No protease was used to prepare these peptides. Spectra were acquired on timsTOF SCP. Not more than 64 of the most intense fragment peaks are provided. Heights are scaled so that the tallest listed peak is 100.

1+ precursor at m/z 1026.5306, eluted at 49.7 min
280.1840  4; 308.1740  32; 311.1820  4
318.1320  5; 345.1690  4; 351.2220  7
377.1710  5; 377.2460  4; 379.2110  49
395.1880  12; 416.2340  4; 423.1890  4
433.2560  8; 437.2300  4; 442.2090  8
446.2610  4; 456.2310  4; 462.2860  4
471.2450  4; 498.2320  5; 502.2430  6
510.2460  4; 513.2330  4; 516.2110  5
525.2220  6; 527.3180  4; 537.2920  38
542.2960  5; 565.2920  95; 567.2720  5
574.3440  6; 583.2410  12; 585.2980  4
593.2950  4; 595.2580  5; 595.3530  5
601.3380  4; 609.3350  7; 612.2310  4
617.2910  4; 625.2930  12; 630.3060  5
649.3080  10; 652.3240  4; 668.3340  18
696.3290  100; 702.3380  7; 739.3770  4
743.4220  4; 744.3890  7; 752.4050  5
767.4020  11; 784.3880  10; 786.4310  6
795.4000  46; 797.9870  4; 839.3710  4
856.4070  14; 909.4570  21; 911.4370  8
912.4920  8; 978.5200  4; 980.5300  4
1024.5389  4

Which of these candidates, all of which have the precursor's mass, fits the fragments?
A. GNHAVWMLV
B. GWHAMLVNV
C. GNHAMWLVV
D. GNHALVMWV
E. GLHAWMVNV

E, peptide GLHAWMVNV. The counts of b and y ions that match are 1 for A, 4 for B, 1 for C, 1 for D and 7 for E.

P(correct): 0.99
Fragment assignments:
  308.1740 b3
  318.1320 int WM
  351.2220 a4
  379.2110 b4
  395.1880 int HAW
  537.2920 a5
  565.2920 b5
  668.3340 a6
  696.3290 b6
  702.3380 y6-NH3
  767.4020 a7
  795.4000 b7
  856.4070 y7
  909.4570 b8